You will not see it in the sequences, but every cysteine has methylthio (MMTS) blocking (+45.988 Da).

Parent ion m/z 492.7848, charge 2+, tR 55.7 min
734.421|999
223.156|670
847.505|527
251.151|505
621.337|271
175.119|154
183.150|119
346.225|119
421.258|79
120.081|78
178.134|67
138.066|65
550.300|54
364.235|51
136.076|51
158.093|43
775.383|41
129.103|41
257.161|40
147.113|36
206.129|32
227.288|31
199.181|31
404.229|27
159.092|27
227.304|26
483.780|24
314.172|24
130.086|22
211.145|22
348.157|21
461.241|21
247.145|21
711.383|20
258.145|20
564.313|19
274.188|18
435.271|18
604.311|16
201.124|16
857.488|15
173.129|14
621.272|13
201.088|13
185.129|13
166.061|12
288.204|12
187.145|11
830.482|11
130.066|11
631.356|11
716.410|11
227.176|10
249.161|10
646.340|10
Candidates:
1. HLIAEFVR - 0.99
Molecular formula: C46H73N13O11; Theoretical neutral mass: 983.5553 Da; Cleavages seen: 7 of 7; Observed mass: 983.555 Da
Interpreted peaks:
- immonium F, 120.081
- y1-17, 158.093
- y1, 175.119
- int. IA, 185.129
- int. LI-28, 199.181
- int. AE, 201.088
- a2, 223.156
- int. LI, 227.176
- int. FV, 247.145
- b2, 251.151
- y2-17, 257.161
- y2, 274.188
- int. IAE, 314.172
- b3-18, 346.225
- int. AEF, 348.157
- b3, 364.235
- y3-17, 404.229
- y3, 421.258
- b4, 435.271
- int. IAEF, 461.241
- p-18(2+), 483.780
- y4, 550.300
- b5, 564.313
- y5-17, 604.311
- y5, 621.337
- b6, 711.383
- y6-18, 716.410
- y6, 734.421
- y7-17, 830.482
- y7, 847.505

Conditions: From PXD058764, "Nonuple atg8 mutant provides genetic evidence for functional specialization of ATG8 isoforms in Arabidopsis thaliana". The sample was sourced from Arabidopsis thaliana. Recorded for this sample: strain: Col-0; material: seedlings, 7-day-old; extract: streptavidin pull-down of biotinylated proteins, on-bead trypsin digest. Cleavage enzyme: trypsin. Acquired on Orbitrap Exploris 480 with HCD.